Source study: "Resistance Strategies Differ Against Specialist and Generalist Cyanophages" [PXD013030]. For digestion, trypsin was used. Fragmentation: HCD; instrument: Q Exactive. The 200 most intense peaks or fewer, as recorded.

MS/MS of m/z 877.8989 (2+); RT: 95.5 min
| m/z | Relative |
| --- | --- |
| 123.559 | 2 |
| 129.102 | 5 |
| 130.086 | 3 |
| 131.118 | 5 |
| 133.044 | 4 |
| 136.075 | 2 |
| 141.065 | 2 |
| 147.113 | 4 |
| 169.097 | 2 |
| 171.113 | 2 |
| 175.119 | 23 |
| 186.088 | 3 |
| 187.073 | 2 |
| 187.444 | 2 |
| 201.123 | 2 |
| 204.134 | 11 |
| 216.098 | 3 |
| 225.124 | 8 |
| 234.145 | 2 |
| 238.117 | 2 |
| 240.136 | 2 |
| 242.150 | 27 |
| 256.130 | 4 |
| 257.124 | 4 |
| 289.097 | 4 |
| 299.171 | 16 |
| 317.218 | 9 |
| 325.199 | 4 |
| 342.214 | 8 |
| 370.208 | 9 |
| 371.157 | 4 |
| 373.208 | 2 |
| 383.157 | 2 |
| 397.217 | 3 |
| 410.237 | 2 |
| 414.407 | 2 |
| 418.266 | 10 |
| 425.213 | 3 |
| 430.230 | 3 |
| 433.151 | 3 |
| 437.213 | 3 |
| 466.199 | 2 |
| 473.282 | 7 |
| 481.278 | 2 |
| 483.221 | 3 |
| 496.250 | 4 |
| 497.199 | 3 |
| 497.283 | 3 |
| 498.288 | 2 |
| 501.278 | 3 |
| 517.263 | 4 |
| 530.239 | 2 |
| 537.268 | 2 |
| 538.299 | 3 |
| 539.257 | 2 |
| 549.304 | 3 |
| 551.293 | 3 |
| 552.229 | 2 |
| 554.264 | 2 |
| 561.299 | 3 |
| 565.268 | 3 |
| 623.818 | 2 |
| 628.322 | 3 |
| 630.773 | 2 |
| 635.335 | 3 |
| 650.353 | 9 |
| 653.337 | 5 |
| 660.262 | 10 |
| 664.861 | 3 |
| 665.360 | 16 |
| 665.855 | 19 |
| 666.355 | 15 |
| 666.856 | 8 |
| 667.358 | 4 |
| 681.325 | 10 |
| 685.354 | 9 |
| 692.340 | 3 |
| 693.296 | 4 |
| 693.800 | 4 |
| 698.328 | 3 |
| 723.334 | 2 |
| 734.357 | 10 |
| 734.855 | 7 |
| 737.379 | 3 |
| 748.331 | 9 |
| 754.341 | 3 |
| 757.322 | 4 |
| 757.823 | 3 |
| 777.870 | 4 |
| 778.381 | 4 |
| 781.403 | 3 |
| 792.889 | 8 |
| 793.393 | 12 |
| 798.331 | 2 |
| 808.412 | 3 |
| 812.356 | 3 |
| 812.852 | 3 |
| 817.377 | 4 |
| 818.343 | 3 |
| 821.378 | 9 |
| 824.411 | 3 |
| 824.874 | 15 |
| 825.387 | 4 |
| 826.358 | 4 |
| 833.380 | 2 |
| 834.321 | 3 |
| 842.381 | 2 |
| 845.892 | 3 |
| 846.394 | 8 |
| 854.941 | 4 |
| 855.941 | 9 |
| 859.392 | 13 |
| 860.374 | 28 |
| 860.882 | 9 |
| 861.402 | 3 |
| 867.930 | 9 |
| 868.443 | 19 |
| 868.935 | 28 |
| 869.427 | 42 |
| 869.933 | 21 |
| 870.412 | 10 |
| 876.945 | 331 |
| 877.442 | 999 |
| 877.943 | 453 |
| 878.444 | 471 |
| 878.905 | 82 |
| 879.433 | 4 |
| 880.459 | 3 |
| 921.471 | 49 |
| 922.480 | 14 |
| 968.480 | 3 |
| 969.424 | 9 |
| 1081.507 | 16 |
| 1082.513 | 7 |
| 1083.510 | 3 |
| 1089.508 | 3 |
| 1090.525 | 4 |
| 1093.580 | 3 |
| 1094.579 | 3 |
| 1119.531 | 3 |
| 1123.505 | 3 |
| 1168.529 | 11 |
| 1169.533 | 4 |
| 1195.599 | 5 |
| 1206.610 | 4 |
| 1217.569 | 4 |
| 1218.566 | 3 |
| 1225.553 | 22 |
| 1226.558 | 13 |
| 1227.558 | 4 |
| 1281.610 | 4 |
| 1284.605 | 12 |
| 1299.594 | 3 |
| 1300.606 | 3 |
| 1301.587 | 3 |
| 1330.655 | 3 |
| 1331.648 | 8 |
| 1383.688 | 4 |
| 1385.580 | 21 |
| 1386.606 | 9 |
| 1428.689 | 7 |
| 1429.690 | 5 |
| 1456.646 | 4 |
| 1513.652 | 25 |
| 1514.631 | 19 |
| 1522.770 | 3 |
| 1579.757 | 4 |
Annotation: no ion series assigned
Top candidate: unknown
Neutral mass: 1753.783 Da